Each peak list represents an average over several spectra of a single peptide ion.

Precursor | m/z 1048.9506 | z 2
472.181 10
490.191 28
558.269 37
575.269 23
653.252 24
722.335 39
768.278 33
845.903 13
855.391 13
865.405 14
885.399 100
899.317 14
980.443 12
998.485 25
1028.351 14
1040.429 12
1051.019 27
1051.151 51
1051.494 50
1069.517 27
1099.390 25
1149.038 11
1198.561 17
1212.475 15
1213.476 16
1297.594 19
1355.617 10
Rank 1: C[+57.0215]LSEYDMEAIYFDEGVR
Certainty: 0.99
Not ruled out: nothing close
Elemental formula: C91H133N21O32S2
Explained intensity: 62%
Residues whose order the peaks leave open: C1-E4, D13-R17
Peak labels: 472.181 -> b4-H2O | 490.191 -> b4 | 575.269 -> y5 | 653.252 -> b5 | 722.335 -> y6 | 768.278 -> b6 | 885.399 -> y7 | 899.317 -> b7 | 998.485 -> y8 | 1028.351 -> b8 | 1040.429 -> precursor-NH3²⁺ | 1069.517 -> y9 | 1099.390 -> b9 | 1198.561 -> y10 | 1212.475 -> b10 | 1213.476 -> b10+i

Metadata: Sample species: Zea mays. Acquired with CID fragmentation.